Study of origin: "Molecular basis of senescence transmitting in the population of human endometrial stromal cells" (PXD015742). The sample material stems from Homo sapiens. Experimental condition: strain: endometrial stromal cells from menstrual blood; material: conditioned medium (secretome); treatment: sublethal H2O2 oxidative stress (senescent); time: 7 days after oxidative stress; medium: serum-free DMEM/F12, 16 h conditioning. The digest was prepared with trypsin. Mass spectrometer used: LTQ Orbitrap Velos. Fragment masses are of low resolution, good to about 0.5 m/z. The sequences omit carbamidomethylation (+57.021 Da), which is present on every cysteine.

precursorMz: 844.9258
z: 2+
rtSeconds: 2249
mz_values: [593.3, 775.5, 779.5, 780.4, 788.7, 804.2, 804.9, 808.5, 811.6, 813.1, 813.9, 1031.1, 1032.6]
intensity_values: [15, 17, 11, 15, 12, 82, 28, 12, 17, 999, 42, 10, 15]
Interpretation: no peptide assigned
Neutral mass: 1687.837 Da